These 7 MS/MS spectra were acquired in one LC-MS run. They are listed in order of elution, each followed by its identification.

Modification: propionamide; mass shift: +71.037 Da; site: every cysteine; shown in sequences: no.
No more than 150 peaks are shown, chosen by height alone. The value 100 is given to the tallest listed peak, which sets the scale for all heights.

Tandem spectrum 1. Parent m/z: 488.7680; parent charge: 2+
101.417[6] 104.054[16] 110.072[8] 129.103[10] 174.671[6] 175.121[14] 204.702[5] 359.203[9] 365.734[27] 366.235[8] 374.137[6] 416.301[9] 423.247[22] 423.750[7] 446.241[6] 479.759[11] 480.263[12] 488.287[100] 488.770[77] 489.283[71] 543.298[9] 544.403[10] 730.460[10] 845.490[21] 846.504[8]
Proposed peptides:
1. MDGEKIKR - 98%
Matched peaks:
104.05: imm M
175.12: y1
365.73: y6²⁺
366.24: y6²⁺ iso1
416.30: y3
423.25: y7²⁺
423.75: y7²⁺ iso1
479.76: p-H2O²⁺
480.26: p-NH3²⁺
488.77: p²⁺
544.40: y4
730.46: y6
845.49: y7

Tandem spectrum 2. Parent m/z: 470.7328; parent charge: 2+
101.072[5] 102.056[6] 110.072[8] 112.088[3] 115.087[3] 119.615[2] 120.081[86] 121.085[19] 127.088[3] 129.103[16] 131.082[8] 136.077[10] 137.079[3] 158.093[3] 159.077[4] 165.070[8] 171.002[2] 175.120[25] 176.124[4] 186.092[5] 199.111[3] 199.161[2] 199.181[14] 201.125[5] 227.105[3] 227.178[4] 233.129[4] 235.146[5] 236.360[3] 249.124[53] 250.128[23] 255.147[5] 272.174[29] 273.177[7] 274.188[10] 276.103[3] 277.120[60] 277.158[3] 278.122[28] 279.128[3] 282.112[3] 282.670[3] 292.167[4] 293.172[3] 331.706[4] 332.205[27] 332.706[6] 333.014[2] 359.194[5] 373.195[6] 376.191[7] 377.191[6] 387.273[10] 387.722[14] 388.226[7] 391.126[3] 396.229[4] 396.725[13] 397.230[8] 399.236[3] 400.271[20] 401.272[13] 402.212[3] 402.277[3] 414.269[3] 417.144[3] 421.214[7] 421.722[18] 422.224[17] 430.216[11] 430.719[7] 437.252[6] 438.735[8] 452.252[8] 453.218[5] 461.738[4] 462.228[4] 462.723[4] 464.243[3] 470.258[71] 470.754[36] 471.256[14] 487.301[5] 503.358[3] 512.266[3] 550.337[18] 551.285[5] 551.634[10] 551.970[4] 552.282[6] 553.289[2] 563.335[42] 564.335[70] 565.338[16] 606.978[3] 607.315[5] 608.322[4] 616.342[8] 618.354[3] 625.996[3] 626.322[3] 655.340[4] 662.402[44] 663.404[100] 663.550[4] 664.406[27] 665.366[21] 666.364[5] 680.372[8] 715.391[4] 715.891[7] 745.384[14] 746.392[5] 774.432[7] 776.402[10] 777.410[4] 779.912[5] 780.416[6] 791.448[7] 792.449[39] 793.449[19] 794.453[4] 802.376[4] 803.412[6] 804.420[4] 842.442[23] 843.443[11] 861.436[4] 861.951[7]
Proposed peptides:
1. M(ox)QDYLVR - 90%
Matched peaks:
101.07: imm Q
112.09: imm R-NH3
136.08: imm Y
158.09: y1-NH3
175.12: y1
176.12: y1 iso1
274.19: y2
276.10: b2
387.27: y3
391.13: b3
438.74: p-CH4SO²⁺
550.34: y4
665.37: y5
666.36: y5 iso1
776.40: y6-NH3
777.41: y6-NH3 iso1

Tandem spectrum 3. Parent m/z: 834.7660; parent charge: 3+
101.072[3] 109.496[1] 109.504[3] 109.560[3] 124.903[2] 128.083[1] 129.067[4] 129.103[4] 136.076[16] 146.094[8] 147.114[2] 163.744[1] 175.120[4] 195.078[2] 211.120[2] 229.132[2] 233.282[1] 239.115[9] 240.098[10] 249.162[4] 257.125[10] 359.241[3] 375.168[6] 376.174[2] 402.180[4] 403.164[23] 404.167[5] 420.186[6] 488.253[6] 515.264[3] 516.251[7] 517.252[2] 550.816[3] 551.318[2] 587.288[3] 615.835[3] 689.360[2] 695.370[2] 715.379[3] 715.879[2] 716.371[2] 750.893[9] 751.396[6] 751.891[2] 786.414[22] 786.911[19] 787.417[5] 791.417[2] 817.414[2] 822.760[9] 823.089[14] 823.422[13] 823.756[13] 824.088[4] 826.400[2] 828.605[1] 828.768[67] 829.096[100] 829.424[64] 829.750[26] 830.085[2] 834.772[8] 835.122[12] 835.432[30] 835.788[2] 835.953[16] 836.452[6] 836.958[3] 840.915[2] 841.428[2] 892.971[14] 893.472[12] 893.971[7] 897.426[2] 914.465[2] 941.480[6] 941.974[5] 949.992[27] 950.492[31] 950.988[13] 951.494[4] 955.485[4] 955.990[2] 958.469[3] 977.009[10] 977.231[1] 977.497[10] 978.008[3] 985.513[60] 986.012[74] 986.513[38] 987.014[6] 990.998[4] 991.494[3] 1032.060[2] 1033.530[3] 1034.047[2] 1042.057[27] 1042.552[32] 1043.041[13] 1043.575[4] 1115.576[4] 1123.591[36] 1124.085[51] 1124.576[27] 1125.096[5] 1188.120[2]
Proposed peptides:
1. QQYIANNVAAAEEERKQAEALR - 99%
Matched peaks:
101.07: a1
136.08: imm Y
175.12: y1
229.13: a2
239.12: b2-H2O
240.10: b2-NH3
257.13: b2
359.24: y3
402.18: b3-H2O
403.16: b3-NH3
404.17: b3-NH3 iso1
420.19: b3
515.26: b4-H2O
516.25: b4-NH3
517.25: b4-NH3 iso1
550.82: y9²⁺
551.32: y9²⁺ iso1
587.29: b5-NH3
715.38: y12²⁺
715.88: y12²⁺ iso1
750.89: y13²⁺
751.40: y13²⁺ iso1
751.89: y13²⁺ iso2
786.41: y14²⁺
786.91: y14²⁺ iso1
787.42: y14²⁺ iso2
828.77: p-H2O³⁺
829.10: p-H2O³⁺ iso1
829.42: p-H2O³⁺ iso2
892.97: y16²⁺
893.47: y16²⁺ iso1
893.97: y16²⁺ iso2
941.48: y17-NH3²⁺
941.97: y17-NH3²⁺ iso1
949.99: y17²⁺
950.49: y17²⁺ iso1
950.99: y17²⁺ iso2
951.49: y17²⁺ iso3
977.01: y18-NH3²⁺
985.51: y18²⁺
986.01: y18²⁺ iso1
986.51: y18²⁺ iso2
987.01: y18²⁺ iso3
1033.53: y19-NH3²⁺
1042.06: y19²⁺
1042.55: y19²⁺ iso1
1123.59: y20²⁺
1124.09: y20²⁺ iso1

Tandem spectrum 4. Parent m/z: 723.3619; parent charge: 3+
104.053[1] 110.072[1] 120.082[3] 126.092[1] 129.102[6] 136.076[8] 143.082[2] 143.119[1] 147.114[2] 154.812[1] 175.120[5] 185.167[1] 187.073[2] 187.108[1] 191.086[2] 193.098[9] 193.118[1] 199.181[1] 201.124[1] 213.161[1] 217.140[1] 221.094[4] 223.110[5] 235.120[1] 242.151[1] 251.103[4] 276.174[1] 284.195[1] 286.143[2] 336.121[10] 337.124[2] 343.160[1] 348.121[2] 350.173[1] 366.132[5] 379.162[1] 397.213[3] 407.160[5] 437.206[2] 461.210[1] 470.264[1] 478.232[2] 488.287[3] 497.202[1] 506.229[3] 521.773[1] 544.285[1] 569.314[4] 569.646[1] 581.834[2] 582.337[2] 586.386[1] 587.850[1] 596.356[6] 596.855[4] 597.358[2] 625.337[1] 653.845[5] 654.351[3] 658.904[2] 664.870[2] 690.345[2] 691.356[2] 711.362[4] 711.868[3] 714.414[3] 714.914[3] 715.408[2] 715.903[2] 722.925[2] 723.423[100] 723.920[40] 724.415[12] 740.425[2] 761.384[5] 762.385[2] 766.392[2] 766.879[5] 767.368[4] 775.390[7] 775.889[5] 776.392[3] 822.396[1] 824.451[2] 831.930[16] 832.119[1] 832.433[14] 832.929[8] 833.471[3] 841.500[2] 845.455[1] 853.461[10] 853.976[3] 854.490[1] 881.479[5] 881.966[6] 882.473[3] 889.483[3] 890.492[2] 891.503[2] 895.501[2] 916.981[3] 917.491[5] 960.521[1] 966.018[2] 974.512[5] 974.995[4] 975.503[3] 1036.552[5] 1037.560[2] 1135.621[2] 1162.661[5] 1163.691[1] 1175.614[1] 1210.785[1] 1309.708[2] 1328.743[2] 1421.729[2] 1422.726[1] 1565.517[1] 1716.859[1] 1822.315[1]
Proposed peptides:
1. GYDAVIQDGNVFKASDAIER - 99%
Matched peaks:
120.08: imm F
136.08: imm Y
175.12: y1
185.17: internal VI-CO
187.07: internal DA
193.10: a2
213.16: internal VI
221.09: b2
242.15: internal IQ
276.17: internal FK
286.14: internal DAV
336.12: b3
337.12: b3 iso1
379.16: a4
407.16: b4
478.23: a5
488.29: y4
506.23: b5
625.34: y11²⁺
653.85: y12²⁺
654.35: y12²⁺ iso1
690.35: y6
711.36: y13²⁺
711.87: y13²⁺ iso1
761.38: y7
762.39: y7 iso1
766.39: y14-H2O²⁺
766.88: y14-NH3²⁺
775.39: y14²⁺
775.89: y14²⁺ iso1
776.39: y14²⁺ iso2
831.93: y15²⁺
832.43: y15²⁺ iso1
832.93: y15²⁺ iso2
881.48: y16²⁺
889.48: y8
890.49: y8 iso1
891.50: y8 iso2
916.98: y17²⁺
974.51: y18²⁺
1036.55: y9
1037.56: y9 iso1
1135.62: y10
1421.73: y13
1422.73: y13 iso1

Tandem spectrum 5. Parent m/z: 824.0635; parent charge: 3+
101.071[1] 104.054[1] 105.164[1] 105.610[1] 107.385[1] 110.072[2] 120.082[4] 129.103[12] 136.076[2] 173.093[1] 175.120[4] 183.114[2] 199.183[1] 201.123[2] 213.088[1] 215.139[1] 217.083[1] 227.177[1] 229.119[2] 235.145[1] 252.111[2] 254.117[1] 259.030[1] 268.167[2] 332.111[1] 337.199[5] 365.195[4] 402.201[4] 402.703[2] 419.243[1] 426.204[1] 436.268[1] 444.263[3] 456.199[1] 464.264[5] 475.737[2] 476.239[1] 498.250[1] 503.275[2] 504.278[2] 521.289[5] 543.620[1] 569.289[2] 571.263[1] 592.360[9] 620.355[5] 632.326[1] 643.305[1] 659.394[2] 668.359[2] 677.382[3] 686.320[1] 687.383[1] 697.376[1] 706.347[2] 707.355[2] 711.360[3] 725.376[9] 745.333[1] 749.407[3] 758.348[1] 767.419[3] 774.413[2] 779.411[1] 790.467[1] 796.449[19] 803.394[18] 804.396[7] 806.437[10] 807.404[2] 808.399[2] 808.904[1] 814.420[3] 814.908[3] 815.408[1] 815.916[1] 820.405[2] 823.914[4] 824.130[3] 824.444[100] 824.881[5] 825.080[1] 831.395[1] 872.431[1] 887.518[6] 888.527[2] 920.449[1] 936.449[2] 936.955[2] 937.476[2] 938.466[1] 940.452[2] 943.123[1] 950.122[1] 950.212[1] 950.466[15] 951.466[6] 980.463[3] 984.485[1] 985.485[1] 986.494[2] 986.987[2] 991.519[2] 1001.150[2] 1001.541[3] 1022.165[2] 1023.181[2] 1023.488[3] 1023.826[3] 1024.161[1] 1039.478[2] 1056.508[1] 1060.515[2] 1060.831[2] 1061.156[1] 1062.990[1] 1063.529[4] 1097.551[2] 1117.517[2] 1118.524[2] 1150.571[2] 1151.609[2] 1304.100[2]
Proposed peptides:
1. ATITNMGAETGATTSIFPSDEVTR - 90%
Matched peaks:
104.05: imm M
120.08: imm F
173.09: b2
175.12: y1
268.17: b3-H2O
332.11: internal SDE
402.20: y7²⁺
402.70: y7²⁺ iso1
475.74: y8²⁺
476.24: y8²⁺ iso1
706.35: y6
707.36: y6 iso1
803.39: y7
804.40: y7 iso1
950.47: y8
951.47: y8 iso1
1118.52: b12
1150.57: y10

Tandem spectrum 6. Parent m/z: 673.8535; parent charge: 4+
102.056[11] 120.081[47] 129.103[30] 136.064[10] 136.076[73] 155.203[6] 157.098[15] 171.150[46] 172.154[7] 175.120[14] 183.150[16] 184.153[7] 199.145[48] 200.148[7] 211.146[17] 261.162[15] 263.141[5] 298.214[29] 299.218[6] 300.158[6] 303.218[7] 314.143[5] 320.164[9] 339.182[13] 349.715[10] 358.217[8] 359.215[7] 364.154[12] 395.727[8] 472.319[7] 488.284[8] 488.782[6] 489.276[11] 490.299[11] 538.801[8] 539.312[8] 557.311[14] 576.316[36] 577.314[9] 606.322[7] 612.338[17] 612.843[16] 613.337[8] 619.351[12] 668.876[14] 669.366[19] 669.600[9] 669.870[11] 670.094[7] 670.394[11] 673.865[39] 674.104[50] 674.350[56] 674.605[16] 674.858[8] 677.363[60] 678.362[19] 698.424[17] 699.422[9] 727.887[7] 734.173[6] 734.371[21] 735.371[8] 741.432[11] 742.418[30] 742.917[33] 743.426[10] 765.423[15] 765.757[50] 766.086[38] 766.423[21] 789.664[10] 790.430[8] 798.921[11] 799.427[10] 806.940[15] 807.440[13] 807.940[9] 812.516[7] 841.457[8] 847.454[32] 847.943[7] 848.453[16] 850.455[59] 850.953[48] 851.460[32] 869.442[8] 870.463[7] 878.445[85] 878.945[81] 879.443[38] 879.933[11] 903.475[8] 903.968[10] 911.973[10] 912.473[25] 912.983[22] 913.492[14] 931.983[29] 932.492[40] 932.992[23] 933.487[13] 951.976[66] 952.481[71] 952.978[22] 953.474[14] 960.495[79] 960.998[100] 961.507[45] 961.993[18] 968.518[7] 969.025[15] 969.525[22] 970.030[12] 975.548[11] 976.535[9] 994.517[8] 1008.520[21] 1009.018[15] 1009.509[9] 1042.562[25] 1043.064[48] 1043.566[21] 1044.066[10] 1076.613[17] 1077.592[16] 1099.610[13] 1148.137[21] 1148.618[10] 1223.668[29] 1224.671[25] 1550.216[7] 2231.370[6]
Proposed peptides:
1. GRTELLAEELGREWDFLTSGEKR - 99%
Matched peaks:
102.06: imm E
120.08: imm F
175.12: y1
298.21: internal LLA
299.22: internal LLA iso1
300.16: internal ELG
303.22: y2
339.18: y6²⁺
395.73: y7²⁺
489.28: y4
557.31: b5
576.32: y5
577.31: y5 iso1
669.60: p-NH3⁴⁺
670.39: b6
677.36: y6
678.36: y6 iso1
727.89: b13²⁺
741.43: b7
847.45: y14²⁺
869.44: b15-H2O²⁺
870.46: b8
878.45: b15²⁺
878.95: b15²⁺ iso1
879.44: b15²⁺ iso2
911.97: y15²⁺
951.98: b16²⁺
952.48: b16²⁺ iso1
952.98: b16²⁺ iso2
953.47: b16²⁺ iso3
1008.52: b17²⁺
1009.02: b17²⁺ iso1

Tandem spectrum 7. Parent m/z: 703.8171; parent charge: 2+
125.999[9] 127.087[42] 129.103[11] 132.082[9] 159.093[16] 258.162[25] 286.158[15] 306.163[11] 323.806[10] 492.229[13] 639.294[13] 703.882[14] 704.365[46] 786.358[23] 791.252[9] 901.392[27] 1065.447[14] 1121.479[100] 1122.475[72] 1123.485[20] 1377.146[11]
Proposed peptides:
1. VWGYDFFGEMR - 99%
Matched peaks:
159.09: imm W
258.16: a2
286.16: b2
306.16: y2
492.23: y4
639.29: y5
786.36: y6
901.39: y7
1121.48: y9
1122.48: y9 iso1
1123.49: y9 iso2

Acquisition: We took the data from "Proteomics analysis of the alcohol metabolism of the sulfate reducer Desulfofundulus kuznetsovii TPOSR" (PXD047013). The sample derives from Desulfofundulus sp. TPOSR. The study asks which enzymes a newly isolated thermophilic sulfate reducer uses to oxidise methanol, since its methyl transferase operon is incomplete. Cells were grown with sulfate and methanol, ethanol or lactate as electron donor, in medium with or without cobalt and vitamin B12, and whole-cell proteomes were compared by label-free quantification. Recorded for this sample: strain: TPOSR (DSM 110707); genome: GCF_011393055.1; material: cells; treatment: lactate (20 mM) as electron donor; time: mid-exponential phase. Digestion was done with trypsin. For these measurements the instrument was Orbitrap Exploris 480 and fragmentation was done by HCD.